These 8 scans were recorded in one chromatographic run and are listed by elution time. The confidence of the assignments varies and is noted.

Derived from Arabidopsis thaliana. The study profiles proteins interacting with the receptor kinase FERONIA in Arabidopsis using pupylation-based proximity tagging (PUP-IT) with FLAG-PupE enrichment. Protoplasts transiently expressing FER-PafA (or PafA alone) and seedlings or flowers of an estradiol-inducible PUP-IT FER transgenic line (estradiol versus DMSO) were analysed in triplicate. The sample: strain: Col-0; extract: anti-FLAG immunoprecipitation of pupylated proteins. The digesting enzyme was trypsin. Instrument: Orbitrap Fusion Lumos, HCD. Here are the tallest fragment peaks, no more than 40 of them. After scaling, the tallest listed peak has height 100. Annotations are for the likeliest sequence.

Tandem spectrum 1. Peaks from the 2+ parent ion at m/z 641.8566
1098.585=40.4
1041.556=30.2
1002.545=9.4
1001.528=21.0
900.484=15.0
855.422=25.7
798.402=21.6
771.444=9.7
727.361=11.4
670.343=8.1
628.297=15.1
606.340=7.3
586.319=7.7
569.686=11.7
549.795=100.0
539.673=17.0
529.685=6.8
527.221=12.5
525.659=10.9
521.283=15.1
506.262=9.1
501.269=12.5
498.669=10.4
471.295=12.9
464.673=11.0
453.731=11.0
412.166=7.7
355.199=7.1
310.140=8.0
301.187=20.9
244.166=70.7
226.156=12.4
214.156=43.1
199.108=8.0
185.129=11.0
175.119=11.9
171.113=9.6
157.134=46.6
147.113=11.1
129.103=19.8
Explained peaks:
  147.113 y1
  244.166 y2
  471.295 y4
  586.319 y5
  771.444 y6
  900.484 y7
  1001.528 y8
  501.269 y8²⁺
  1098.585 y9
  549.795 y9²⁺
  606.340 y10²⁺
  185.129 b2
  129.103 y1-H2O
  226.156 y2-H2O
  355.199 y3-NH3
  157.134 a2
  171.113 PT-CO internal
  199.108 PT internal
  628.297 PTEK[Carbamidomethyl]D internal
  727.361 PTEK[Carbamidomethyl]DV internal
Ranking: {"ALPTEK[Carbamidomethyl]DVQPK": "60%", "ALPTEKD[Carbamidomethyl]VQPK": "10%", "ALPTE[Carbamidomethyl]KDVQPK": "5%"}
The doubt is over which residue is modified.

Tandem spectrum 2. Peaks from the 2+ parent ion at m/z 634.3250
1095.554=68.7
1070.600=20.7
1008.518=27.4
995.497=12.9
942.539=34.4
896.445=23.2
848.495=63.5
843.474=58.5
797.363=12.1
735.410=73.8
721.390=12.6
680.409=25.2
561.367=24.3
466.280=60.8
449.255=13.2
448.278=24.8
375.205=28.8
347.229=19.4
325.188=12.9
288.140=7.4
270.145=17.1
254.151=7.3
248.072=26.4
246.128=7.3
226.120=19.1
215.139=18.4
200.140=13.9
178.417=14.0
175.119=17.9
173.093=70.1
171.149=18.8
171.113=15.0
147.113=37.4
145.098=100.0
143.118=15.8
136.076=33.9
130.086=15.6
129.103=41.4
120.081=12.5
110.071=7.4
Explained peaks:
  147.113 y1
  347.229 y3
  448.278 y4
  561.367 y5
  735.410 y6
  848.495 y7
  1008.518 y8
  1095.554 y9
  173.093 b2
  129.103 y1-H2O
  130.086 y1-NH3
  145.098 a2
  215.139 LT internal
  248.072 SC[Carbamidomethyl] internal
  288.140 LC[Propionamide] internal
Ranking: {"TASC[Carbamidomethyl]LC[Propionamide]LTTVK": "90%"}

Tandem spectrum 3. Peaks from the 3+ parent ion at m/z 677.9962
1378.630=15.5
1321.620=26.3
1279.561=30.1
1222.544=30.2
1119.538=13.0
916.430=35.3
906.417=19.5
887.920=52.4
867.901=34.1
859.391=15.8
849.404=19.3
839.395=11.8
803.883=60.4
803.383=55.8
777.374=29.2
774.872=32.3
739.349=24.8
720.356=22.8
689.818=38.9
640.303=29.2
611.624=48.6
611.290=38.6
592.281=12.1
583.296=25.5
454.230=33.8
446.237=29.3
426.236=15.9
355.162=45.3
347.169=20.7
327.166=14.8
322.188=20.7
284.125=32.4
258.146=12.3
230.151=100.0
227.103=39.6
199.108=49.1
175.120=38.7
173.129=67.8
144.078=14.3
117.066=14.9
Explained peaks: none
Ranking: unidentified

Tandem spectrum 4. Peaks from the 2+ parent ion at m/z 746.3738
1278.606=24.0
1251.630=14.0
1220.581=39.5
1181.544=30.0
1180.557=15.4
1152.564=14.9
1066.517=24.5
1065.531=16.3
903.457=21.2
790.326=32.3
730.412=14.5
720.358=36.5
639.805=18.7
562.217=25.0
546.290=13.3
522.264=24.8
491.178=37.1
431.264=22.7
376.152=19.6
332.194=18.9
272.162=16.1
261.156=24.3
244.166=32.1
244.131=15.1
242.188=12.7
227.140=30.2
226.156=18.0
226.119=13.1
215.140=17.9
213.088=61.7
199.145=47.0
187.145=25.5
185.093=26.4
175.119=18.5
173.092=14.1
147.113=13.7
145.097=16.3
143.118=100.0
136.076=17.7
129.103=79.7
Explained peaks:
  147.113 y1
  261.156 y2
  332.194 y3
  431.264 y4
  546.290 y5
  730.412 y7
  1065.531 y9
  1180.557 y10
  215.140 b2
  129.103 y1-H2O
  244.131 y2-NH3
  187.145 a2
  376.152 PDY internal
  136.076 imm(Y)
Ranking: {"LTPDYD[Carbamidomethyl]ALDVANK": "60%", "[Carbamidomethyl]-LTPDYDALDVANK": "10%"}
The doubt is over which residue is modified.

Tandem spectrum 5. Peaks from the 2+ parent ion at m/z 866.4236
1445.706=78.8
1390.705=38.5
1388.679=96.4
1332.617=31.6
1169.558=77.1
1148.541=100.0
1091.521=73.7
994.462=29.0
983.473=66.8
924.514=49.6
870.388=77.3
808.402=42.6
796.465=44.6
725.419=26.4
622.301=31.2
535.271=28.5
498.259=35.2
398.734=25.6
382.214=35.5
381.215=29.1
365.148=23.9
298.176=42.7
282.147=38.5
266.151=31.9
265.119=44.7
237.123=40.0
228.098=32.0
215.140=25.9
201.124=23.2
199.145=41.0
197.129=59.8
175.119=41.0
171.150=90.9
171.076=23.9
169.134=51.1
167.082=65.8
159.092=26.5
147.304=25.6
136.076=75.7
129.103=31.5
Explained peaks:
  498.259 y4
  870.388 y7
  983.473 y8
  1169.558 y9
  1332.617 y10
  199.145 b2
  129.103 y1-H2O
  382.214 b4-H2O
  171.150 a2
  365.148 NSY internal
  136.076 imm(Y)
  159.092 imm(W)
Ranking: {"VVNSYWLNE[Methyl]DSTYK": "25%", "VVNSYWLNED[Methyl]STYK": "10%"}
The doubt is over which residue is modified.

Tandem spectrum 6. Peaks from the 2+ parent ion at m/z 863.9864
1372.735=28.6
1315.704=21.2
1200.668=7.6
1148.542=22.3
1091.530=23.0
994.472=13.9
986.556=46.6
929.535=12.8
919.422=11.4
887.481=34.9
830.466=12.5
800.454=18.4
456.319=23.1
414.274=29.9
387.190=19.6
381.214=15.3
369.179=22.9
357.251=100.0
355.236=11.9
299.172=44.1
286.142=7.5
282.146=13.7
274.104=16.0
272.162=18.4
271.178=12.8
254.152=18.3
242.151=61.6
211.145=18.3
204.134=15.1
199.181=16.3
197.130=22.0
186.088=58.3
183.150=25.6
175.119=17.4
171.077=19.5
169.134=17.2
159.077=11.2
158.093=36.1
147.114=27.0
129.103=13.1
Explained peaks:
  147.114 y1
  357.251 y3
  456.319 y4
  800.454 y7
  887.481 y8
  986.556 y9
  1315.704 y12
  1372.735 y13
  242.151 b3
  355.236 b4
  129.103 y1-H2O
  274.104 GDT internal
  286.142 IGD internal
  369.179 TE[Carbamidomethyl]V-H2O internal
  387.190 TE[Carbamidomethyl]V internal
Ranking: {"GAIIGDTIVSGTE[Carbamidomethyl]VPIK": "70%"}

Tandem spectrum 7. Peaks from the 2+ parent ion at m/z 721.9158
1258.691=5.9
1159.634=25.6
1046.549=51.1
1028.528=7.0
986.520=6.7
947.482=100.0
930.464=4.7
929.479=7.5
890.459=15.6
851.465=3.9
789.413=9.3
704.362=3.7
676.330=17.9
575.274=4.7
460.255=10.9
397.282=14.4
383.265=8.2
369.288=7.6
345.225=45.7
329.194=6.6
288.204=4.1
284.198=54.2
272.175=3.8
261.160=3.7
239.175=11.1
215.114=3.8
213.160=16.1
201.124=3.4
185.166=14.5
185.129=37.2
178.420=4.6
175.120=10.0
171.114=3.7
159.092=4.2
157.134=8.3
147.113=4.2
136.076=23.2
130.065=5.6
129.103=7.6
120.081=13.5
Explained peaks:
  175.120 y1
  288.204 y2
  460.255 y3
  575.274 y4
  676.330 y5
  789.413 y6
  890.459 y7
  947.482 y8
  1046.549 y9
  1159.634 y10
  185.129 b2
  284.198 b3
  397.282 b4
  929.479 y8-H2O
  157.134 a2
  369.288 a4
  171.114 AV internal
  185.166 VL-CO internal
  213.160 VL internal
  383.265 AVLV internal
Ranking: {"IAVLVGTITDD[Carbamidomethyl]LR": "65%"}

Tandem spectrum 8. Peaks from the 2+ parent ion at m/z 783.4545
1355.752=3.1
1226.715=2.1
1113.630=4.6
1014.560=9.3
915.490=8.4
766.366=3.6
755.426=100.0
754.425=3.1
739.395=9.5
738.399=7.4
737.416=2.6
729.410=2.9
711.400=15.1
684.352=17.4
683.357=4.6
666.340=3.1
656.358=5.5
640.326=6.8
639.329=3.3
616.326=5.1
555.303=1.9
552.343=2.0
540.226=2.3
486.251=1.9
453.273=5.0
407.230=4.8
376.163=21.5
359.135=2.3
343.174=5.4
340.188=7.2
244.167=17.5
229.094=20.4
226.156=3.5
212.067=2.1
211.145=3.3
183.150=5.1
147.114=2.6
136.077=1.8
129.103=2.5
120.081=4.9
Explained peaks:
  616.326 y5
  729.410 y6
  915.490 y7
  1014.560 y8
  1113.630 y9
  1226.715 y10
  1355.752 y11
  211.145 b2
  340.188 b3
  453.273 b4
  552.343 b5
  183.150 a2
Ranking: {"PIELVVWLPALC[Carbamidomethyl]R": "90%"}